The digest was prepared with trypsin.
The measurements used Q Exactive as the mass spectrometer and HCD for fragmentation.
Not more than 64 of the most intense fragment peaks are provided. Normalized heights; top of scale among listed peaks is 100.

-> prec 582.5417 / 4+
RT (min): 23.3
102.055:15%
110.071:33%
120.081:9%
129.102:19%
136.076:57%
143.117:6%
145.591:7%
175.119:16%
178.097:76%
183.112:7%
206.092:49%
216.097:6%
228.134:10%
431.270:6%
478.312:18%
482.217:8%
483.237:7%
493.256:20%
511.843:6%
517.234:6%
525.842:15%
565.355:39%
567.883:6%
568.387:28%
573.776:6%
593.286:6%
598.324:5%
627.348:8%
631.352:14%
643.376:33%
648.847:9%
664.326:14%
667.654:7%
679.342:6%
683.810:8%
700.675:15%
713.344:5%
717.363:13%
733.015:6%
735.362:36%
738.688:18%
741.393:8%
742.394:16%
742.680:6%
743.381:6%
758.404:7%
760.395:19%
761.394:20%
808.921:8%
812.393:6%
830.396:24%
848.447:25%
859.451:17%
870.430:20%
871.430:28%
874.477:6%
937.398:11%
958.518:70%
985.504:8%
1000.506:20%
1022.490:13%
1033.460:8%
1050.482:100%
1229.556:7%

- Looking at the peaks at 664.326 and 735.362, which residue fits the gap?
  The gap equals 71.036 and corresponds to alanine (A), which has a residue mass of 71.037.

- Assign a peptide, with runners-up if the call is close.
  #1 INVM(+15.99)NRGDDTPLHLAASHGHR (high)

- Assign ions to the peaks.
  y(1) +R at 175.119, y(5) at 593.286, y(6) +A at 664.326, y(7) +A at 735.362, y(8) +L at 848.447, y(9) +H at 985.504, y(9)²⁺ at 493.256, y(11)²⁺ +PL at 598.324, y(12)²⁺ +T at 648.847, y(16)²⁺ at 870.430, y(18)³⁺ +M(+15.99)N at 667.654, y(19)³⁺ +V at 700.675, y(20)³⁺ +N at 738.688, b(2) +IN at 228.134, b(11) at 1229.556, immonium H at 110.071

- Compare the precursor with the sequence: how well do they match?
  The error is +1.2 ppm relative to the theoretical m/z of 582.5410.

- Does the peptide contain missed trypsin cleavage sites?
  The count is 1, after R6.

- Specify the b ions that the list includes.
  b2 and b11.

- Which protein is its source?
  Scaffold protein ILK (ILK, Q13418), residues 60 to 80.